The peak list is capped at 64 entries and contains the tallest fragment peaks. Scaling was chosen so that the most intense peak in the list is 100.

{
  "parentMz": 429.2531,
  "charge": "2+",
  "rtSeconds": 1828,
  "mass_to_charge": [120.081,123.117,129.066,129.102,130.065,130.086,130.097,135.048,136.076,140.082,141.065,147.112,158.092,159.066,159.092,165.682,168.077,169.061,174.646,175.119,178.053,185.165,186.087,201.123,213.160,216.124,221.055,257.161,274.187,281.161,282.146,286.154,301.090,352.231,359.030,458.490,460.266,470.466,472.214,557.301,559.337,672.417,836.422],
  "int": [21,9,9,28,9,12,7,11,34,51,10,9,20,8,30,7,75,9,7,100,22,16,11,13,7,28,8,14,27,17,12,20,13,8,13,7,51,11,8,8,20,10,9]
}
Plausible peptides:
#1 QGLVWVR, 0.99
PTMs: none; Formula: C40H64N12O9; Calculated monoisotopic mass: 856.4919 Da; Precursor mass error: -0.3 ppm; Share of listed intensity explained: 54%; Bonds covered: 5 of 6; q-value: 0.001
Assignments:
175.119 y1
274.187 y2
460.266 y3
559.337 y4
672.417 y5
186.087 b2
257.161 y2-NH3
168.077 b2-H2O
169.061 b2-NH3
281.161 b3-H2O
282.146 b3-NH3
158.092 a2
185.165 LV-CO internal
213.160 LV internal
286.154 VW internal
159.092 immonium W

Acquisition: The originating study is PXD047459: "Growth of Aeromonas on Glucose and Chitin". Species in the dataset: Aeromonas bestiarum and Aeromonas rivuli. Cell pellets were lysed with beads and sonication; proteins from cells or supernatant were TCA precipitated, reduced, alkylated and trypsin digested, then HLB desalted. NanoLC C18 with a 240 min gradient on a Q Exactive Plus, DDA top10 HCD, duplicate injections. Sample details: strain: DSM 13956; material: culture supernatant (secretome); medium: M9 minimal medium with amorphous chitin 0.5 g/L. Digest: trypsin. Spectra were acquired by HCD fragmentation.